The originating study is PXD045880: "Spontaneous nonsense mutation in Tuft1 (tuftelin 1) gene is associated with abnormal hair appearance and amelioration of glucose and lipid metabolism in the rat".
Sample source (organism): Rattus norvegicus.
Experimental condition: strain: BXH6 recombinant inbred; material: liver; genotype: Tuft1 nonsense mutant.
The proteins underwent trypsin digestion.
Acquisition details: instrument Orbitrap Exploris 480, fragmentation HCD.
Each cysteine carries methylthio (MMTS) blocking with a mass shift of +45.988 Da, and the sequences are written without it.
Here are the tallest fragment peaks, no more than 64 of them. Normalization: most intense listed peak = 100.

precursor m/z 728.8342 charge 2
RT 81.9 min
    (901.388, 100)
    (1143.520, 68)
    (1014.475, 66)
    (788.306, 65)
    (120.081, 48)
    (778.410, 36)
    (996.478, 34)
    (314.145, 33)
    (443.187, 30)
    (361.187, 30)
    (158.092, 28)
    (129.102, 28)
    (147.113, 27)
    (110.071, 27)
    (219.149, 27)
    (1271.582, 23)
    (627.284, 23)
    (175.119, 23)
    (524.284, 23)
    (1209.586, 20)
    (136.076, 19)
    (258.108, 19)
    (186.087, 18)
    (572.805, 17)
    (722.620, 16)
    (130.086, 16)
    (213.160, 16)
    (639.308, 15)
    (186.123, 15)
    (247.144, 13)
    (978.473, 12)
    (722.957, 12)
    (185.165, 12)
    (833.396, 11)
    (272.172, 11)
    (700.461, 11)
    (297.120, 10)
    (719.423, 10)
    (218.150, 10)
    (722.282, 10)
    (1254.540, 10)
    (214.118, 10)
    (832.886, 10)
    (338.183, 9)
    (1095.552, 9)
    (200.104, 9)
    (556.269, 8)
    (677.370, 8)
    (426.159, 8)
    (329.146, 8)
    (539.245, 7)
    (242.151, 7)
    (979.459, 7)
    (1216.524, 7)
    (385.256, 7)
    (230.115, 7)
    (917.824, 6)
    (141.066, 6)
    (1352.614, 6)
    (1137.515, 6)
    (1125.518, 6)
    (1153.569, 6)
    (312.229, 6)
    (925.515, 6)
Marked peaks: 901.388: y7; 1143.520: y9; 1014.475: y8; 788.306: y6; 996.478: y8-H2O; 314.145: b3; 443.187: b4; 158.092: a2; 1271.582: y10; 627.284: y10-H2O 2+; 175.119: y1; 524.284: y4; 136.076: imm Y; 258.108: internal-QE; 186.087: b2; 639.308: y5; 297.120: b3-NH3; 1254.540: y10-NH3; 338.183: y2; 200.104: internal-AQ; 556.269: b5; 426.159: b4-NH3; 329.146: internal-AQE; 539.245: b5-NH3; 230.115: internal-QE-CO; 1125.518: y9-H2O
Best candidate: NAQEILCDSVYR (prob. 99%)
Molecular formula: C60H97N17O21S2; Error: +3.6 ppm; Explained intensity: 55%; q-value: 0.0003; Observed mass: 1455.654 Da; Residues whose order the peaks leave open: N1-A2, S9-V10